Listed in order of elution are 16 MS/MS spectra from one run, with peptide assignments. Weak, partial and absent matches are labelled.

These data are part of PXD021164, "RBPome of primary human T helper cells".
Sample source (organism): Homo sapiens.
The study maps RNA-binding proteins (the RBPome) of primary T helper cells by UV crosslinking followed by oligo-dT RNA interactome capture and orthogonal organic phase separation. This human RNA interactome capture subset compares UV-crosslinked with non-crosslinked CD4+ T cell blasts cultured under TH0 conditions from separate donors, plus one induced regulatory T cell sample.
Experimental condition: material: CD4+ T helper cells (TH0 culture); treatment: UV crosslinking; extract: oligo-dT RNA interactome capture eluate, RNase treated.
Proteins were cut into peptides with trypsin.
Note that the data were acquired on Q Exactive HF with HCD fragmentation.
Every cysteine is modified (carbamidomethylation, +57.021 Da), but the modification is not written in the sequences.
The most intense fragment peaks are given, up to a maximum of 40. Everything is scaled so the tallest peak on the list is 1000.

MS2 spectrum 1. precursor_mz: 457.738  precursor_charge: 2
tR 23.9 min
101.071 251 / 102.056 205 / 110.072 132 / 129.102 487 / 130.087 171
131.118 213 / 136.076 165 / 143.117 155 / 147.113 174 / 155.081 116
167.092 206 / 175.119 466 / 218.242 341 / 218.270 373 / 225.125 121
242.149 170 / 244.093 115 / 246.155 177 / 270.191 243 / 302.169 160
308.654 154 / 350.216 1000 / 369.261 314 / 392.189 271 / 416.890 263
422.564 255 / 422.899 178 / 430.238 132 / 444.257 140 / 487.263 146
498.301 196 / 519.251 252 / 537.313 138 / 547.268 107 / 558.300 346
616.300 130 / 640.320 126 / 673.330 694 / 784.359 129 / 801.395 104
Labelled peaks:
175.119,y1 +R
430.238,y4 +PAS
487.263,y5 +G
558.300,y6 +A
673.330,y7 +D
801.395,y8 +Q
242.149,b2 +IQ
784.359,y8-NH3
392.189,y8-H2O(2+)
225.125,b2-NH3
244.093,int DAG
101.071,immonium Q
Putative peptide: IQDAGPASR
P(correct): 99%
Next best: -
Elemental formula: C37H63N13O14
Theoretical neutral mass: 913.4617 Da
Intensity explained: 31%
Bond coverage: 6 of 8

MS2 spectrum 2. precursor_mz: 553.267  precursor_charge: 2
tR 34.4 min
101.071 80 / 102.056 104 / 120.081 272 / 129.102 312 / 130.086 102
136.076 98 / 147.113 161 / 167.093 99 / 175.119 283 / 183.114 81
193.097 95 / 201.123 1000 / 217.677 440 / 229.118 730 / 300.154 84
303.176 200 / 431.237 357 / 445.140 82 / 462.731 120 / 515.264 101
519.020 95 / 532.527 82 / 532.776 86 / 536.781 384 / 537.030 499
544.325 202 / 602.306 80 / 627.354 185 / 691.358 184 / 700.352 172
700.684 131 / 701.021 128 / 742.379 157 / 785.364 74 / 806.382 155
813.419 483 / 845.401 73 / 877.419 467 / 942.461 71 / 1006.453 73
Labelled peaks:
175.119,y1 +R
303.176,y2 +Q
431.237,y3 +Q
544.325,y4 +I
691.358,y5 +M(+15.99)
806.382,y6 +D
877.419,y7 +A
1006.453,y8 +E
229.118,b2 +VE
300.154,b3 +A
627.354,y5-CH4SO
742.379,y6-CH4SO
813.419,y7-CH4SO
942.461,y8-CH4SO
785.364,b7-H2O
201.123,a2
101.071,immonium Q
102.056,immonium E
Putative peptide: VEADM(+15.99)IQQR
P(correct): 99%
Next best: -
Elemental formula: C44H76N14O17S
Theoretical neutral mass: 1104.5234 Da
Intensity explained: 57%
Bond coverage: 8 of 8

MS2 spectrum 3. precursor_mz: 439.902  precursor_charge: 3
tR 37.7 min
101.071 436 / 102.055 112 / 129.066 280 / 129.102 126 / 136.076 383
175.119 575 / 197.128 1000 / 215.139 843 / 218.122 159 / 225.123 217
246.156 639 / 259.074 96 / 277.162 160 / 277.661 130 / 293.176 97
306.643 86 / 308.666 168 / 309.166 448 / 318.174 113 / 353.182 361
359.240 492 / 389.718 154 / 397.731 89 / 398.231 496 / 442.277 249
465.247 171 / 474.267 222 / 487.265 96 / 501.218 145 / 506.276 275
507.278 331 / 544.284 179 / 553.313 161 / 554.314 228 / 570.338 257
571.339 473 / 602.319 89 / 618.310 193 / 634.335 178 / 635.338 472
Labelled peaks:
175.119,y1 +R
487.265,y4 +NTP
544.284,y5 +G
136.076,immonium Y
Putative peptide: KITPGNYGNTPR
P(correct): 90%
Next best: -
Elemental formula: C57H92N18O18
Theoretical neutral mass: 1316.6837 Da
Intensity explained: 11%
Bond coverage: 3 of 11

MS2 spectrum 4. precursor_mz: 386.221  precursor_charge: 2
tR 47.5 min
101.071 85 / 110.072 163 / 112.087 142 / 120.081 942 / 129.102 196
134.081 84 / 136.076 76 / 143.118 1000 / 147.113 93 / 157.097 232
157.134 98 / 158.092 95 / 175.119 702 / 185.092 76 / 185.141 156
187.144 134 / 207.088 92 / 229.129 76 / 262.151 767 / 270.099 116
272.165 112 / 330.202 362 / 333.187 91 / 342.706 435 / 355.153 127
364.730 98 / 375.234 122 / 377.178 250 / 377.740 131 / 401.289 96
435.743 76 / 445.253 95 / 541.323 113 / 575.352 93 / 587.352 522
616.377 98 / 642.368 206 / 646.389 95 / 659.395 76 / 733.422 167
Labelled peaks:
175.119,y1 +R
401.289,y3 +LL
587.352,y5 +GE
342.706,y6(2+) +P
185.092,b2 +SP
158.092,y1-NH3
157.097,a2
112.087,immonium R-NH3
Putative peptide: SPGELLR
P(correct): 85%
Next best: -
Elemental formula: C33H58N10O11
Theoretical neutral mass: 770.4287 Da
Intensity explained: 26%
Bond coverage: 4 of 6

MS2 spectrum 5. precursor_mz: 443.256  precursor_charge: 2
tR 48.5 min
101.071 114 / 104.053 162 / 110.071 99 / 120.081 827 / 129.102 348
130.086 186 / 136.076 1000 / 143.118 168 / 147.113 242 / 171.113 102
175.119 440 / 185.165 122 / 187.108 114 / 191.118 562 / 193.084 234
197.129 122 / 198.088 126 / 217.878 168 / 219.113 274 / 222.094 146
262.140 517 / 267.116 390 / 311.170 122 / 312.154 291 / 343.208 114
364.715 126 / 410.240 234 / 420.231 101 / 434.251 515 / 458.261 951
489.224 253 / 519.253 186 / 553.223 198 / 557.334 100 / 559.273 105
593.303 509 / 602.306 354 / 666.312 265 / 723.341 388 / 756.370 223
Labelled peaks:
147.113,y1 +K
262.140,y2 +D
458.261,y4 +PV
557.334,y5 +V
129.102,y1-H2O
130.086,y1-NH3
198.088,b2-H2O
311.170,b3-H2O
312.154,b3-NH3
410.240,b4-H2O
101.071,a1
434.251,precursor-H2O(2+)
Putative peptide: QSLVPVDK
P(correct): 99%
Next best: -
Elemental formula: C39H68N10O13
Theoretical neutral mass: 884.4967 Da
Intensity explained: 33%
Bond coverage: 4 of 7

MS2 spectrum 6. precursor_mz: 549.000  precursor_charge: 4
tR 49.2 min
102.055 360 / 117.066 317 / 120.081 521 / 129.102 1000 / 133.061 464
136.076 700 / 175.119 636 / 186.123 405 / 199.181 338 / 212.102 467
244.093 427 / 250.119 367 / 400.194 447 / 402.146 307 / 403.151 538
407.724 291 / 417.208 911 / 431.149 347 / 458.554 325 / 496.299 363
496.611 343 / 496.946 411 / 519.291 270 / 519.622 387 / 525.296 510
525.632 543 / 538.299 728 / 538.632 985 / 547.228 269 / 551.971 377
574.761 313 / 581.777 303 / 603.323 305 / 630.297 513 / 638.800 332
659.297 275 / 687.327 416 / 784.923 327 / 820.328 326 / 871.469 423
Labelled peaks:
175.119,y1 +R
496.299,y4 +HIA
581.777,y10(2+)
638.800,y11(2+) +N
687.327,y12(2+) +P
458.554,y12(3+)
400.194,b3 +RDQ
547.228,b4 +M(+15.99)
820.328,b7 +EGS
102.055,immonium E
120.081,immonium F
Putative peptide: RDQM(+15.99)EGSPNSSESFEHIAR
P(correct): 90%
Next best: -
Elemental formula: C88H137N29O35S
Theoretical neutral mass: 2191.9553 Da
Intensity explained: 24%
Bond coverage: 7 of 18

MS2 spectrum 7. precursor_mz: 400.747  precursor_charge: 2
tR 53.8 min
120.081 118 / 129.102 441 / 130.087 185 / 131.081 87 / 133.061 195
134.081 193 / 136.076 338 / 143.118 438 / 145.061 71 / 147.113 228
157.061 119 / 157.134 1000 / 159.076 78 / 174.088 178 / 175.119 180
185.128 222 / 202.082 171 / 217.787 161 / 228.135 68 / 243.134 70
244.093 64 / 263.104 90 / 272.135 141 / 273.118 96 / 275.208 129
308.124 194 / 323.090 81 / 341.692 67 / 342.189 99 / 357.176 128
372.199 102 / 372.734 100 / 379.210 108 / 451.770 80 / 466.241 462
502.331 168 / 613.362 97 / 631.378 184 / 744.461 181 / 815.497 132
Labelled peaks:
147.113,y1 +K
502.331,y4 +EIL
228.135,b2 +QV
129.102,y1-H2O
130.087,y1-NH3
Putative peptide: QVAEILK
P(correct): 30%
Next best: LNAELLK (20%); ENLALLK (15%); QLEGILK (15%)

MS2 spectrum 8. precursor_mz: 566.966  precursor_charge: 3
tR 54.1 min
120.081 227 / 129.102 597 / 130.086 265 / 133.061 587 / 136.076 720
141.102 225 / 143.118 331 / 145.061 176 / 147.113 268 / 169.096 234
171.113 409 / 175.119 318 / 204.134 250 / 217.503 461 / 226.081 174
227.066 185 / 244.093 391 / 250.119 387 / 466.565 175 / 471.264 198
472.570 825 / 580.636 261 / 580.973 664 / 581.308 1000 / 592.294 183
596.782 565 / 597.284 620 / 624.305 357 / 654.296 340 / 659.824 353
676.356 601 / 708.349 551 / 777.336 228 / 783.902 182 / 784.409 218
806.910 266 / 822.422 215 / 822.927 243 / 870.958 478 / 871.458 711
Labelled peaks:
147.113,y1 +K
204.134,y2 +G
624.305,y12(2+)
659.824,y13(2+) +A
708.349,y14(2+) +P
472.570,y14(3+)
171.113,b2 +GL
129.102,y1-H2O
130.086,y1-NH3
676.356,y14-CH4SO(2+)
143.118,a2
Putative peptide: GLIPAGTQHSM(+15.99)IATTGK
P(correct): 90%
Next best: -
Elemental formula: C72H123N21O24S
Theoretical neutral mass: 1697.8771 Da
Intensity explained: 31%
Bond coverage: 6 of 16

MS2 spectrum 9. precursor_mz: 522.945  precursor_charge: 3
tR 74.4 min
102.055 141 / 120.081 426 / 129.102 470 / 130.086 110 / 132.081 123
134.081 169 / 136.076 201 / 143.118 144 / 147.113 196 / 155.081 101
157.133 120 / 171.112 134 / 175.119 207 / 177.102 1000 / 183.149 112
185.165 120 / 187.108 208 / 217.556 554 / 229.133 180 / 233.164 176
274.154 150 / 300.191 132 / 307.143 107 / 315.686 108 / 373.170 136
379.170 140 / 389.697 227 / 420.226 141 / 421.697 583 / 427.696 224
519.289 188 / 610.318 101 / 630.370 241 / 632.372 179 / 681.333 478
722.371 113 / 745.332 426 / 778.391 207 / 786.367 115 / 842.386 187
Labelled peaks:
147.113,y1 +K
307.143,y2 +C
420.226,y3 +L
630.370,y5 +PL
315.686,y5(2+)
610.318,b7
129.102,y1-H2O
130.086,y1-NH3
171.112,a2
102.055,immonium E
Putative peptide: TPPGVSAPTEPLLCK
P(correct): 90%
Next best: -
Elemental formula: C69H115N17O22S
Theoretical neutral mass: 1565.8123 Da
Intensity explained: 19%
Bond coverage: 5 of 14

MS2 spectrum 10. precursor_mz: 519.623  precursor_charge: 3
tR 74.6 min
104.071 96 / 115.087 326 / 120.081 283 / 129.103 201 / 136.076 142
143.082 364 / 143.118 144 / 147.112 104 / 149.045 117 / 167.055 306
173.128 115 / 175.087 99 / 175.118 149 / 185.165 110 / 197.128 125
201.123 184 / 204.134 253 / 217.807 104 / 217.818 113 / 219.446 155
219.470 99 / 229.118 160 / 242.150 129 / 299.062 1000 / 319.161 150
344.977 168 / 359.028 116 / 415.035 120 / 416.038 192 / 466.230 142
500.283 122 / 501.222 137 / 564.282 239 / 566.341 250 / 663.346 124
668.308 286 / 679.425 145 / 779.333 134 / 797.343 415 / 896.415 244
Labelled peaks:
175.118,y1 +R
564.282,y4 +EM(+15.99)L
663.346,y5 +V
566.341,b5
679.425,b6 +L
500.283,y4-CH4SO
Putative peptide: QRPLALNTVEM(+15.99)LR
P(correct): 90%
Next best: -
Elemental formula: C66H117N21O20S
Theoretical neutral mass: 1555.8504 Da
Intensity explained: 13%
Bond coverage: 5 of 12

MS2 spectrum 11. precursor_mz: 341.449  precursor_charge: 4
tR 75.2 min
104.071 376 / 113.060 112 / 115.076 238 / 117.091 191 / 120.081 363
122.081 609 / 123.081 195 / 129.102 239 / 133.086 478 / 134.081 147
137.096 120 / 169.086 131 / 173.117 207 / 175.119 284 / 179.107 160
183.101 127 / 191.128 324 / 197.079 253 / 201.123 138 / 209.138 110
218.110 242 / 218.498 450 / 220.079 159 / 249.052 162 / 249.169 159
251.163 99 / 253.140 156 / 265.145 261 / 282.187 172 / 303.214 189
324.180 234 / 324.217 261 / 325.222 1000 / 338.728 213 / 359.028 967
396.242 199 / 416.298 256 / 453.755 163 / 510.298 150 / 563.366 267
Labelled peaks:
175.119,y1 +R
303.214,y2 +K
416.298,y3 +L
563.366,y4 +F
282.187,y4(2+)
338.728,y5(2+) +L
396.242,y6(2+) +D
453.755,y7(2+) +D
510.298,y8(2+) +L
120.081,immonium F
Putative peptide: NTKLDDLFLKR
P(correct): 99%
Next best: -
Elemental formula: C61H103N17O18
Theoretical neutral mass: 1361.7667 Da
Intensity explained: 21%
Bond coverage: 8 of 10

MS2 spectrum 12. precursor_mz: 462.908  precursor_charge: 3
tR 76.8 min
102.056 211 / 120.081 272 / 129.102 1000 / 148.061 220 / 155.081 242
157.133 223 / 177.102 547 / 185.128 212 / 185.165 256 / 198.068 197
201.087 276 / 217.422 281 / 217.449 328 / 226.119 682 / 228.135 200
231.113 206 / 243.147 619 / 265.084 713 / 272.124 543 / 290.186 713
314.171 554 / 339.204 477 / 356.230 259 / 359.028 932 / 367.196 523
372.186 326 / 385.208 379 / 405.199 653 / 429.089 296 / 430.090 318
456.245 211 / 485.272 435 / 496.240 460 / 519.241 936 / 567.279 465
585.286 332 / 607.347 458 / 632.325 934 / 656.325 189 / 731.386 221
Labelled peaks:
148.061,y1 +E
405.199,y3 +KE
519.241,y4 +N
632.325,y5 +L
201.087,b2 +EA
272.124,b3 +A
385.208,b4 +L
585.286,b6 +EA
656.325,b7 +A
367.196,b4-H2O
496.240,b5-H2O
567.279,b6-H2O
102.056,a1
314.171,int ALE
356.230,int LNK
372.186,int NKE
485.272,int LNKE
Putative peptide: EAALEAAVLNKEE
P(correct): 99%
Next best: -
Elemental formula: C59H99N15O23
Theoretical neutral mass: 1385.7038 Da
Intensity explained: 44%
Bond coverage: 9 of 12

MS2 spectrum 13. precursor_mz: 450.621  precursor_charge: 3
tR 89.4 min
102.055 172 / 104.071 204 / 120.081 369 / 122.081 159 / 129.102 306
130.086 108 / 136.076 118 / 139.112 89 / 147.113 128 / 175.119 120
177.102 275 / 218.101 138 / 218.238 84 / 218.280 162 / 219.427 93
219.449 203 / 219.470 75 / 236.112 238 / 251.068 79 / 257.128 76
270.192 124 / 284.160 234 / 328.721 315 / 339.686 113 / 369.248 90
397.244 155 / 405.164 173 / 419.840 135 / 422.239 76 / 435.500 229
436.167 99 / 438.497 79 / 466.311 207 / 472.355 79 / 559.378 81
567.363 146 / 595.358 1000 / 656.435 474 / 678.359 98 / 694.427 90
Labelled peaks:
147.113,y1 +K
472.355,y4 +VIL
559.378,y5 +S
656.435,y6 +P
328.721,y6(2+)
270.192,b2 +RL
466.311,b4 +PV
595.358,b5 +E
694.427,b6 +V
129.102,y1-H2O
130.086,y1-NH3
369.248,y7-H2O(2+)
175.119,b3-H2O(2+)
567.363,a5
284.160,int VPS
397.244,int PSVI
102.055,immonium E
Putative peptide: RLPVEVPSVILK
P(correct): 99%
Next best: -
Elemental formula: C63H112N16O16
Theoretical neutral mass: 1348.8442 Da
Intensity explained: 53%
Bond coverage: 7 of 11

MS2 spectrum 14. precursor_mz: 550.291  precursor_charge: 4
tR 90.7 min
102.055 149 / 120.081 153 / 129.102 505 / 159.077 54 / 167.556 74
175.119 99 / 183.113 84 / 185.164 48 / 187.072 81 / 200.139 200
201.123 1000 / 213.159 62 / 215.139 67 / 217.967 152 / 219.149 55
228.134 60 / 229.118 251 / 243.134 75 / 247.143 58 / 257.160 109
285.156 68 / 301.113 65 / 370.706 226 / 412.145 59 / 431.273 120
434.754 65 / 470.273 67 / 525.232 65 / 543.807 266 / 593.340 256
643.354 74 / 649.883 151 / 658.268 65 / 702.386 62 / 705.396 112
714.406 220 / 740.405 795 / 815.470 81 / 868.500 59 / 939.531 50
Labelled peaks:
175.119,y1 +R
431.273,y3 +QK
643.354,y5 +PD
740.405,y6 +P
370.706,y6(2+)
868.500,y7 +K
434.754,y7(2+)
939.531,y8 +A
470.273,y8(2+)
543.807,y9(2+) +F
593.340,y10(2+) +V
649.883,y11(2+) +I
714.406,y12(2+) +E
229.118,b2 +DL
658.268,b6
705.396,y12-H2O(2+)
201.123,a2
159.077,int EG-CO
185.164,int IV-CO
187.072,int EG
200.139,int AK
213.159,int IV
215.139,int LE-CO
219.149,int VF-CO
228.134,int NI
243.134,int LE
247.143,int VF
257.160,int QK
301.113,int GEN
102.055,immonium E
120.081,immonium F
Putative peptide: DLEGENIEIVFAKPPDQKR
P(correct): 99%
Next best: -
Elemental formula: C97H156N26O32
Theoretical neutral mass: 2197.1379 Da
Intensity explained: 82%
Bond coverage: 12 of 18

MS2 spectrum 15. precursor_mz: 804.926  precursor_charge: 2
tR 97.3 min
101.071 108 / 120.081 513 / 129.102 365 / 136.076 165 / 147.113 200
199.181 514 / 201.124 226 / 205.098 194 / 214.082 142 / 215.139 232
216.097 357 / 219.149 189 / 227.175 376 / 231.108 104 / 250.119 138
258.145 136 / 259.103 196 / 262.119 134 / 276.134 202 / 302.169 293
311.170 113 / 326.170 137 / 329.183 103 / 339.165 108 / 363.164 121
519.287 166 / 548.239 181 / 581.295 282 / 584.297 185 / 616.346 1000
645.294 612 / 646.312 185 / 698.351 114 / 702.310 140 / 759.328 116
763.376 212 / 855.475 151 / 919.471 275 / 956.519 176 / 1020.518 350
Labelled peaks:
147.113,y1 +K
519.287,y4 +PQF
616.346,y5 +P
763.376,y6 +M(+15.99)
919.471,y8 +GV
1020.518,y9 +T
584.297,y10(2+) +F
227.175,b2 +IL
129.102,y1-H2O
855.475,y8-CH4SO
956.519,y9-CH4SO
199.181,a2
258.145,int TGV
311.170,int LTN-H2O
329.183,int LTN
363.164,int TNF
101.071,immonium Q
120.081,immonium F
Putative peptide: ILTNFTGVM(+15.99)PPQFK
P(correct): 99%
Next best: -
Elemental formula: C75H117N17O20S
Theoretical neutral mass: 1607.8382 Da
Intensity explained: 53%
Bond coverage: 8 of 13

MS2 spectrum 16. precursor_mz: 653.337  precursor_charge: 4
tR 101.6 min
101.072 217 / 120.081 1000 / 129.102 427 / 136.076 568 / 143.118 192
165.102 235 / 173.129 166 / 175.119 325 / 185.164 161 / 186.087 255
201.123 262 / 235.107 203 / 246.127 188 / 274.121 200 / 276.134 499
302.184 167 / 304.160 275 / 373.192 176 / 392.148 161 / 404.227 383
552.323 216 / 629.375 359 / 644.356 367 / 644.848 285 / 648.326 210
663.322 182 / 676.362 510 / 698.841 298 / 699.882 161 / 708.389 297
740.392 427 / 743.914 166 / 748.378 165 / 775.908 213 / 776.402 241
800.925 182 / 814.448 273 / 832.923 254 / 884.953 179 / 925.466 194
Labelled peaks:
175.119,y1 +R
552.323,y9(2+)
676.362,y11(2+) +TM(+15.99)
740.392,y12(2+) +Q
775.908,y13(2+) +A
832.923,y14(2+) +N
925.466,y16(2+) +GQ
276.134,b2 +FQ
648.326,b5 +LCV
708.389,y12-CH4SO(2+)
743.914,y13-CH4SO(2+)
800.925,y14-CH4SO(2+)
373.192,int LCV
101.072,immonium Q
120.081,immonium F
136.076,immonium Y
Putative peptide: FQLCVLGQNAQTM(+15.99)AYNITPLRR
P(correct): 90%
Next best: -
Elemental formula: C113H184N34O33S2
Theoretical neutral mass: 2609.3206 Da
Intensity explained: 49%
Bond coverage: 9 of 21